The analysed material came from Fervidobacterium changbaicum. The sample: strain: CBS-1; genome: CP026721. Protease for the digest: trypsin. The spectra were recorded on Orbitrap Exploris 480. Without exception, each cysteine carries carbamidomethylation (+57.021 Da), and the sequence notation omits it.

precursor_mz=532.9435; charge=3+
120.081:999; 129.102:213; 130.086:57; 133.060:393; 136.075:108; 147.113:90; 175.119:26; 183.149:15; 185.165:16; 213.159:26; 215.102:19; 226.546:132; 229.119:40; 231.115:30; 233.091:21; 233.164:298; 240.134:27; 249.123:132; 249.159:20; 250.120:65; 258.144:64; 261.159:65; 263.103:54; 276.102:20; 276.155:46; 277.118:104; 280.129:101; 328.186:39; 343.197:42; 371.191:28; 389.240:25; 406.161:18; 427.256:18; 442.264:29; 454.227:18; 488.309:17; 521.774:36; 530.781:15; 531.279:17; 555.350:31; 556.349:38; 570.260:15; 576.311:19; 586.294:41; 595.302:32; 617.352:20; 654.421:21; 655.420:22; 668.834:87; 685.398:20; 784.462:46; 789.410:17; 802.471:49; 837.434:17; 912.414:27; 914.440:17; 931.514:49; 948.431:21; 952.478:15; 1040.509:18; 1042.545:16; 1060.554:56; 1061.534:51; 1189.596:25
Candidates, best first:
- FLFEEEGKEVIEK (0.99)
PTMs: none
Share of listed intensity explained: 63%
Cleavages seen: 10 of 12
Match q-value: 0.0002
Precursor neutral mass: 1595.809 Da
Peak assignments:
m/z 120.081: immonium F
m/z 129.102: y1-H2O
m/z 130.086: y1-NH3
m/z 147.113: y1
m/z 185.165: internal VI-CO
m/z 213.159: internal VI
m/z 229.119: internal EV
m/z 233.164: a2
m/z 249.123: internal FE-CO
m/z 258.144: y2-H2O
m/z 261.159: b2
m/z 276.155: y2
m/z 277.118: internal FE
m/z 389.240: y3
m/z 406.161: internal FEE
m/z 488.309: y4
m/z 521.774: y9-H2O(2+)
m/z 530.781: y9(2+)
m/z 531.279: y9(2+) iso1
m/z 586.294: y10-H2O(2+)
m/z 595.302: y10(2+)
m/z 617.352: y5
m/z 668.834: y11(2+)
m/z 784.462: y7-H2O
m/z 802.471: y7
m/z 931.514: y8
m/z 1042.545: y9-H2O
m/z 1060.554: y9
m/z 1189.596: y10